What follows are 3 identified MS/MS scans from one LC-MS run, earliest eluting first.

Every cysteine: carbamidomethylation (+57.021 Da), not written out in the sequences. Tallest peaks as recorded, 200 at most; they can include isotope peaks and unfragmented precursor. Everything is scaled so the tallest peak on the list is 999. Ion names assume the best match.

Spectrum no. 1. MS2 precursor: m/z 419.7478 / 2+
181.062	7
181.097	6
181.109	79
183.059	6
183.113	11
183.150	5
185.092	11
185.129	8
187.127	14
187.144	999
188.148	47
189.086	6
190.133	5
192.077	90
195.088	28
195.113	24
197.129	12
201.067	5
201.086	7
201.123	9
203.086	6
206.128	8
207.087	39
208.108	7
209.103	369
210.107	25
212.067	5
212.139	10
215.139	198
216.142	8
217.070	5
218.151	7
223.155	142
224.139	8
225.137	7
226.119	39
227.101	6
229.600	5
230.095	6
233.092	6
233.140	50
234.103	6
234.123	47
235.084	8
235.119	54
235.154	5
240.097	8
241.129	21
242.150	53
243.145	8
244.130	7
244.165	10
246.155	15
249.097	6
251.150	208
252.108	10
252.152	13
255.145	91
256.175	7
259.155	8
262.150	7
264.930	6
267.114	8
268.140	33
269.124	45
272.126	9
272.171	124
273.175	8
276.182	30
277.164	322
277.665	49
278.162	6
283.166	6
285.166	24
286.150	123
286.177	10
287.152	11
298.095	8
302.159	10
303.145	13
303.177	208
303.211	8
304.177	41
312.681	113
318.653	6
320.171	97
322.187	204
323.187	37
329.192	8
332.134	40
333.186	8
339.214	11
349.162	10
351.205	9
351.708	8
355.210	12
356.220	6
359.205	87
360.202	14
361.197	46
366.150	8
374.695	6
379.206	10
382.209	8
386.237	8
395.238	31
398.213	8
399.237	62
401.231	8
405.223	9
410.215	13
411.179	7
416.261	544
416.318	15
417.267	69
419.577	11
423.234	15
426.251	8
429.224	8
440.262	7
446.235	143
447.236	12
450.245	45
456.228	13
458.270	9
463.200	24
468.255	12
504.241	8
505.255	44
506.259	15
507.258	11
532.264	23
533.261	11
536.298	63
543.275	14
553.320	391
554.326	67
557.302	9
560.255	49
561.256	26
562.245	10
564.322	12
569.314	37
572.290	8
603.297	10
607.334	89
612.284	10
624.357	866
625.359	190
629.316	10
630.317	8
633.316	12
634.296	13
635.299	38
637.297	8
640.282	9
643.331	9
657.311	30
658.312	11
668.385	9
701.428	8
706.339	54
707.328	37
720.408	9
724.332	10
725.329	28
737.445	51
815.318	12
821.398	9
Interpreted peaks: 303.177: y2 +QR; 416.261: y3 +I; 553.320: y4 +H; 277.164: y4 2+; 624.357: y5 +A; 312.681: y5 2+; 737.445: y6 +L; 215.139: b2 +TL; 286.177: b3 +A; 423.234: b4 +H; 285.166: y2-H2O; 286.150: y2-NH3; 399.237: y3-NH3; 536.298: y4-NH3; 607.334: y5-NH3; 720.408: y6-NH3; 197.129: b2-H2O; 405.223: b4-H2O; 187.144: a2; 395.238: a4; 181.109: AH-CO internal; 185.129: LA internal; 209.103: AH internal; 223.155: HI-CO internal; 242.150: IQ internal; 251.150: HI internal; 322.187: LAH internal; 379.206: HIQ internal; 450.245: AHIQ internal; 188.148: a2 isotope; 210.107: AH internal isotope; 216.142: b2 isotope; 252.152: HI internal isotope; 277.665: y4 2+ isotope; 287.152: y2-NH3 isotope; 304.177: y2 isotope; 417.267: y3 isotope; 554.326: y4 isotope; 625.359: y5 isotope
Candidate: TLAHIQR
Probability correct: 99%
Precursor mass error: -1.2 ppm
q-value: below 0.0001
Precursor neutral mass: 837.481 Da

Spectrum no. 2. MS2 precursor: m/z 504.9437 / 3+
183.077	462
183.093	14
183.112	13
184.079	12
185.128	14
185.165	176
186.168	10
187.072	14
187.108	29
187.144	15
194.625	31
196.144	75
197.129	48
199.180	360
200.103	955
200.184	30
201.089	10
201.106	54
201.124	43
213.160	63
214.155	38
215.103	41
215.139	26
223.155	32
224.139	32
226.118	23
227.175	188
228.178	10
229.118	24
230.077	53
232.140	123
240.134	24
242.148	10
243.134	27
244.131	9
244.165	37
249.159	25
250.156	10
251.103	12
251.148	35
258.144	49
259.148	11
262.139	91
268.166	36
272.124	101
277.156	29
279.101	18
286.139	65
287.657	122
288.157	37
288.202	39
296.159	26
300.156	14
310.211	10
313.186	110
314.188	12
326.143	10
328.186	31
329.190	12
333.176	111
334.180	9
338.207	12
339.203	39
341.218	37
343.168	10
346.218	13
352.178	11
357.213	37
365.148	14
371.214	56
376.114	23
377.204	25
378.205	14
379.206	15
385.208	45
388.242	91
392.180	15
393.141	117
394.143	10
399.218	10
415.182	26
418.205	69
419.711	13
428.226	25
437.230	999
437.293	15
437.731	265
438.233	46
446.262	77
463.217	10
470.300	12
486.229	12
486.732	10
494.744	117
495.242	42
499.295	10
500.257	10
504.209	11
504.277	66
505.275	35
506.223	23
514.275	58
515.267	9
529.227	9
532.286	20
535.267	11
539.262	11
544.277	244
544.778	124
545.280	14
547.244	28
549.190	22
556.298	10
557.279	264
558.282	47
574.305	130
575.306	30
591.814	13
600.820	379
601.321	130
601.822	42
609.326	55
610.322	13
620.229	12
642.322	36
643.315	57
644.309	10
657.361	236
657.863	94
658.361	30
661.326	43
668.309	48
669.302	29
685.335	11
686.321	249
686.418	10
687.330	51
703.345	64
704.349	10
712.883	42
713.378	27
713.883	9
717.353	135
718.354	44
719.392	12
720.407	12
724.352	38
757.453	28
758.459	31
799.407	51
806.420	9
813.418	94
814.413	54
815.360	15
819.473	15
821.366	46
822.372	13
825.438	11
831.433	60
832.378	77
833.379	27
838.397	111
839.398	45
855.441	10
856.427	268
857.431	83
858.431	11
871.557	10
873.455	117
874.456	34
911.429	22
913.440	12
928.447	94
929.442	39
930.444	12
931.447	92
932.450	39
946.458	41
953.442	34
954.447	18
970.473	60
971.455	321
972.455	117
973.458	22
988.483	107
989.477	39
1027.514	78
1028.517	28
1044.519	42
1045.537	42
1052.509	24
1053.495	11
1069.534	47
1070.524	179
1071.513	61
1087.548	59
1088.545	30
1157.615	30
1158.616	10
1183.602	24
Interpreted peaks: 232.140: y2 +GR; 388.242: y3 +R; 194.625: y3 2+; 574.305: y5 +GE; 287.657: y5 2+; 703.345: y6 +E; 352.178: y6 2+; 873.455: y8 +GL; 437.230: y8 2+; 988.483: y9 +D; 494.744: y9 2+; 1087.548: y10 +V; 544.277: y10 2+; 600.820: y11 2+ +I; 657.361: y12 2+ +I; 200.103: b2 +AQ; 313.186: b3 +I; 371.214: y3-NH3; 500.257: y4-NH3; 556.298: y5-H2O; 557.279: y5-NH3; 685.335: y6-H2O; 686.321: y6-NH3; 343.168: y6-H2O 2+; 799.407: y7-NH3; 855.441: y8-H2O; 856.427: y8-NH3; 428.226: y8-H2O 2+; 970.473: y9-H2O; 971.455: y9-NH3; 486.229: y9-NH3 2+; 1069.534: y10-H2O; 1070.524: y10-NH3; 535.267: y10-H2O 2+; 1183.602: y11-NH3; 591.814: y11-H2O 2+; 712.883: y13-NH3 2+; 183.077: b2-NH3; 296.159: b3-NH3; 185.165: IV-CO internal; 187.072: EG internal; 187.108: VD-CO internal; 199.180: II-CO internal; 213.160: IV internal; 214.155: QI-CO internal; 215.103: VD internal; 215.139: LE-CO internal; 227.175: II internal; 242.148: QI internal; 243.134: LE internal; 272.124: VDG internal; 286.139: DGL internal; 300.156: GLE internal; 328.186: IVD internal; 385.208: IVDG internal; 415.182: DGLE internal; 184.079: b2-NH3 isotope; 186.168: IV-CO internal isotope; 200.184: II-CO internal isotope; 201.106: b2 isotope; 228.178: II internal isotope; 288.157: y5 2+ isotope; 314.188: b3 isotope; 329.190: IVD internal isotope; 437.731: y8 2+ isotope; 438.233: y8 2+ 2nd isotope; 486.732: y9-NH3 2+ isotope; 495.242: y9 2+ isotope; 544.778: y10 2+ isotope; 545.280: y10 2+ 2nd isotope; 558.282: y5-NH3 isotope; 575.306: y5 isotope; 601.321: y11 2+ isotope; 601.822: y11 2+ 2nd isotope; 657.863: y12 2+ isotope; 658.361: y12 2+ 2nd isotope; 687.330: y6-NH3 isotope; 704.349: y6 isotope; 713.378: y13-NH3 2+ isotope; 713.883: y13-NH3 2+ 2nd isotope; 857.431: y8-NH3 isotope; 858.431: y8-NH3 2nd isotope; 874.456: y8 isotope; 972.455: y9-NH3 isotope; 973.458: y9-NH3 2nd isotope; 1088.545: y10 isotope
Candidate: AQIIVDGLEGERGR
Probability correct: 99%
Precursor mass error: +2.4 ppm
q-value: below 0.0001
Precursor neutral mass: 1511.809 Da

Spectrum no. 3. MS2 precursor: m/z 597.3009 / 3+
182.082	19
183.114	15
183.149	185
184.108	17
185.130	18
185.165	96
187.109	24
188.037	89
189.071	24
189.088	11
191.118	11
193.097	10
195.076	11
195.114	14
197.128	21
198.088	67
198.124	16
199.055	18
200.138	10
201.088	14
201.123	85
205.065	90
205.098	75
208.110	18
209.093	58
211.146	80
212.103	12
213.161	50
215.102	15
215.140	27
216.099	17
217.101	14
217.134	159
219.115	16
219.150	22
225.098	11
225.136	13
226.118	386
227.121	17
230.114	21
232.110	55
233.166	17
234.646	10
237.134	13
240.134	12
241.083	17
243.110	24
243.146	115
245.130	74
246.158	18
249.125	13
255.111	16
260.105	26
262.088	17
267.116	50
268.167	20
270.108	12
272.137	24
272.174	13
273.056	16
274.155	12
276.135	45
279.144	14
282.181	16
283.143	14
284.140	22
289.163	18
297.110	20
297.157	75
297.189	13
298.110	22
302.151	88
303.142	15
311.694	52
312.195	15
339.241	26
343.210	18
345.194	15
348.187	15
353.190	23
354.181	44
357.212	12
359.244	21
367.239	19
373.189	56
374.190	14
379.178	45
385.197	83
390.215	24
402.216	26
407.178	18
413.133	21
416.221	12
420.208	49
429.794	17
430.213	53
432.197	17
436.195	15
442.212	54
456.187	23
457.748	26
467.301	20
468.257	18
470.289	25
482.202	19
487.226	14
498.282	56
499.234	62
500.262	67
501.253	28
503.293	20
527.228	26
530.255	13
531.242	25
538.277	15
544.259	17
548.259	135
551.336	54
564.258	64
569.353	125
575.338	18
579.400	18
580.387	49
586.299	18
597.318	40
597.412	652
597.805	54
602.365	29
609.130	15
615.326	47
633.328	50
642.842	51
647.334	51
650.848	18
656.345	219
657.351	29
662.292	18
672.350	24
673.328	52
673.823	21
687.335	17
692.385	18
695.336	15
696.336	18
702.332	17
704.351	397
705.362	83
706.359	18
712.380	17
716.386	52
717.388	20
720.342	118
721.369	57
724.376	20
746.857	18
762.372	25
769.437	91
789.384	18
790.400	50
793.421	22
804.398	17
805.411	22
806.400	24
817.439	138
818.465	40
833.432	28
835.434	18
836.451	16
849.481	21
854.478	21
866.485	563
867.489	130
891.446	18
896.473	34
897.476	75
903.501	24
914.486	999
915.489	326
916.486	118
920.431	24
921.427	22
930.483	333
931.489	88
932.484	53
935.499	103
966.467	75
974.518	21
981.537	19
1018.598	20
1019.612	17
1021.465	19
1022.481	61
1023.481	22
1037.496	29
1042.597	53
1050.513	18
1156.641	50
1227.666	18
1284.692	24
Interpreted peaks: 289.163: y2 +NR; 420.208: y3 +M; 548.259: y4 +Q; 647.334: y5 +V; 704.351: y6 +G; 817.439: y7 +I; 914.486: y8 +P; 457.748: y8 2+; 1042.597: y9 +K; 1156.641: y10 +N; 1227.666: y11 +A; 1284.692: y12 +G; 642.842: y12 2+; 716.386: y13 2+ +F; 793.421: y15 2+ +GP; 205.065: b2 +GM[Oxidation]; 262.088: b3 +G; 487.226: b10 2+; 272.137: y2-NH3; 530.255: y4-H2O; 531.242: y4-NH3; 687.335: y6-NH3; 897.476: y8-NH3; 198.088: b3-CH4SO; 442.212: b5-CH4SO; 499.234: b6-CH4SO; 243.110: GAN internal; 268.167: PIG internal; 276.135: FGA internal; 302.151: GPF internal; 339.241: KPI internal; 367.239: PIGV internal; 373.189: PFGA internal; 615.326: PFGANK internal; 374.190: PFGA internal isotope; 915.489: y8 isotope; 916.486: y8 2nd isotope
Candidate: GM[Oxidation]GPFGANKPIGVQMNR
Probability correct: 99%
Precursor mass error: +2.5 ppm
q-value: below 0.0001
Precursor neutral mass: 1788.881 Da

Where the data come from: The biological source of the sample is Leishmania mexicana MHOM/GT/2001/U1103. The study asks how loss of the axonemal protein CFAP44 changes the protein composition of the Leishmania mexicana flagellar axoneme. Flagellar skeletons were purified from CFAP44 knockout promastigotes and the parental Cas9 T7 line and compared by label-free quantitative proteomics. Experimental condition: strain: MHOM/GT/2001/U1103 Cas9 T7; material: flagellar skeletons (axonemes) of promastigotes; genotype: parental (Cas9 T7); extract: detergent- and salt-insoluble flagellar skeleton fraction. The peptides result from digestion with trypsin. Mass spectrometer Q Exactive, fragmentation HCD.